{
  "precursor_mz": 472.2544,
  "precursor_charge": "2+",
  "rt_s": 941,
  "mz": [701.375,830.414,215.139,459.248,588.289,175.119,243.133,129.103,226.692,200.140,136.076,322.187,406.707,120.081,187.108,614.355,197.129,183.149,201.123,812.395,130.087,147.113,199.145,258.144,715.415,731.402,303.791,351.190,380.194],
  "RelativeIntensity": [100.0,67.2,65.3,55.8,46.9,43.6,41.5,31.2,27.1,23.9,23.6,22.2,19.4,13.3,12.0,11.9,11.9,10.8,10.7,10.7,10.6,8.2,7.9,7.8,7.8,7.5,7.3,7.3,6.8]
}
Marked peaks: 701.375 y5+ | 830.414 y6+ | 215.139 a2+ | 459.248 y3+ | 588.289 y4+ | 175.119 y1+ | 243.133 b2+ | 322.187 y2+ | 406.707 y6-H2O++ | 120.081 F immonium | 351.190 y5++ | 380.194 IEH internal
Proposed peptide: IEIEHFR
Confidence: 0.99
PTMs: none | Formula: C43H66N12O12 | Precursor error: +2.0 ppm | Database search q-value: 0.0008 | Measured neutral mass: 942.494 Da | Order taken from the database: none

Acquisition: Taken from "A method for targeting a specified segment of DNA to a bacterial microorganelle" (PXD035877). The origin of the sample is Escherichia coli. The sample: strain: JW0336 (Keio collection, lacI deletion); material: affinity-purified Pdu microcompartments; treatment: L-arabinose induction; dose: 0.4% L-arabinose; time: 1 h induction; medium: M9 minimal medium with 0.2% glucose; extract: SDS-PAGE gel band tryptic digest; method: nanoLC C18, solariX XR FT-ICR, HCD MS/MS. Digestion enzyme: trypsin. Fragmentation used: HCD.